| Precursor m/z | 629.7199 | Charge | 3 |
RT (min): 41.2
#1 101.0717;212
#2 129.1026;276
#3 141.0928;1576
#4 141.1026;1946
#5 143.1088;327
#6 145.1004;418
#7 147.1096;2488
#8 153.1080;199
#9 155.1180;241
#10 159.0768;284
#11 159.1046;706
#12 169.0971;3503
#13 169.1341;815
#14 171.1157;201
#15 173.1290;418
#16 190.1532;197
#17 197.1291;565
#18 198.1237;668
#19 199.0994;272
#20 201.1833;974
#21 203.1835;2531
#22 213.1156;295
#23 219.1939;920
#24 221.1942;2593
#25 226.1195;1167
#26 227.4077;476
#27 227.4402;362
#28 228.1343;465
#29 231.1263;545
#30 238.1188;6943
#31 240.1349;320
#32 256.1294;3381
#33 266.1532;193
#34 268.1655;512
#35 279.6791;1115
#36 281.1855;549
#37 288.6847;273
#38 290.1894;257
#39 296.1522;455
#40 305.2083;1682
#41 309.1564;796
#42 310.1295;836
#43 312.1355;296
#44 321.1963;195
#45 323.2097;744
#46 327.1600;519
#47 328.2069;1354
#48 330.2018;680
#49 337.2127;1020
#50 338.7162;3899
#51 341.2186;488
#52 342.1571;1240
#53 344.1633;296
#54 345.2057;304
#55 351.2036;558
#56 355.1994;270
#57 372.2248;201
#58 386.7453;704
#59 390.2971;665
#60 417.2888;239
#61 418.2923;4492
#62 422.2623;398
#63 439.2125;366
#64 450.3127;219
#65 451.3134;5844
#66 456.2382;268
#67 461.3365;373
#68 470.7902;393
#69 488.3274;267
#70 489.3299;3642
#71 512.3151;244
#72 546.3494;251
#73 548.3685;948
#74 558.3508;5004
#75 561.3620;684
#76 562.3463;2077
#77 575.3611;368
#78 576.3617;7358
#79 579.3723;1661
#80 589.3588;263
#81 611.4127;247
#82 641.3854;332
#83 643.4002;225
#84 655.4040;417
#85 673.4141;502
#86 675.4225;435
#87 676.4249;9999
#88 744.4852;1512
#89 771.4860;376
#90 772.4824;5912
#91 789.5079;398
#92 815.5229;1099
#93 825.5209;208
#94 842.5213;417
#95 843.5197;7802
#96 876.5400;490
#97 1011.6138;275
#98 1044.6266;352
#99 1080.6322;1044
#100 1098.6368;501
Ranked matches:
1) (+304.21)-LASPVAPASLPQK(+304.21) | 99%
Mass error: -3.8 ppm
Intensity explained: 71%
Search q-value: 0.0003
Protein match: Laminin subunit gamma-3 (LAMC3, A0A452G499)
Protein positions: 1250-1262
Protein's organism: Capra hircus
Precursor neutral mass: 1886.138 Da
Residues whose order the peaks leave open: P7-A8
Interpreted peaks:
451.3134	y1
579.3723	y2
290.1894	y2²⁺
676.4249	y3
338.7162	y3²⁺
789.5079	y4
876.5400	y5
1044.6266	y7
418.2923	b1
489.3299	b2
576.3617	b3
673.4141	b4
772.4824	b5
843.5197	b6
1011.6138	b8
1098.6368	b9
561.3620	y2-H2O
562.3463	y2-NH3
330.2018	y3-NH3²⁺
386.7453	y4-NH3²⁺
558.3508	b3-H2O
655.4040	b4-H2O
1080.6322	b9-H2O
390.2971	a1
461.3365	a2
548.3685	a3
744.4852	a5
815.5229	a6
141.1026	int. AP-CO
159.0768	int. AS
169.0971	int. AP
169.1341	int. PV-CO
197.1291	int. PV
238.1188	int. ASP-H2O
240.1349	int. APA
256.1294	int. ASP
268.1655	int. PVA
101.0717	imm(Q)
305.2083	intact tag

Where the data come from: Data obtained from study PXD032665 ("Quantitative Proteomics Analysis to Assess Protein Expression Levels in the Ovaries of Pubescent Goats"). The sample was prepared from Capra hircus. Conditions of this sample: strain: Anhui white goat; material: ovary; itraq mix: prepubertal and pubertal ovaries. The protease here was trypsin. Run on Q Exactive HF.